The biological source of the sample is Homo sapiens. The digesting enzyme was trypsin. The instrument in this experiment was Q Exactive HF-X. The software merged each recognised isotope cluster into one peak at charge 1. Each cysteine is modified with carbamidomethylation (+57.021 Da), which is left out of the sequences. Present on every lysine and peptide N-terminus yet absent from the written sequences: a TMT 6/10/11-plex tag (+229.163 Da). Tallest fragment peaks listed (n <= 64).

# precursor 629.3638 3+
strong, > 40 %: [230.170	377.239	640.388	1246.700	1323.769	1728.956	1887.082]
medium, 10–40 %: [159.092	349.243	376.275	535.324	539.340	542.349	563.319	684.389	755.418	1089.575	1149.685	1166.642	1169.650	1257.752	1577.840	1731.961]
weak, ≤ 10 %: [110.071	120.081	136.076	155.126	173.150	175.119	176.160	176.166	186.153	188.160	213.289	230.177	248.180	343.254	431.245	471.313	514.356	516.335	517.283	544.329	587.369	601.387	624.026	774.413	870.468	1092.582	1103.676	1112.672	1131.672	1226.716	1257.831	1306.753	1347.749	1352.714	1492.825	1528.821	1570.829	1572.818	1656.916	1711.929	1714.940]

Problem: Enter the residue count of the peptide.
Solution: 9 amino acid residues.

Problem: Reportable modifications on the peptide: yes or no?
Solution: Yes; deamidation on N6.

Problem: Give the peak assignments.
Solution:
y1 376.28
y2 539.34
y3 640.39
y4 755.42
y5 1112.67
y6 1226.72
y7 1323.77
b1 377.24
b2 563.32
b4 774.41
b5 1131.67
b6 1246.70
b7 1347.75
y7-NH3 1306.75
a1 349.24
a2 535.32
a5 1103.68
int(PNKN(+0.98)) 684.39
Imm-F 120.08
Imm-Y 136.08
Imm-W 159.09
cleaved tag 230.17

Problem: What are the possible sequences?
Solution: FWPNKN(+0.98)TYK, 0.99

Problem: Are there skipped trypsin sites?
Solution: 1, on the C-terminal side of K5.

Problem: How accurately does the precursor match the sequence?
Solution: Referenced to the computed m/z of 629.3642, the error is -0.6 ppm.

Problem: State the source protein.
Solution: Serpin B3 (SERPINB3, P29508), residues 200 to 208; number of other genes with the same peptide: 1.

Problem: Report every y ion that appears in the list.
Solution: y1, y2, y3, y4, y5, y6 and y7.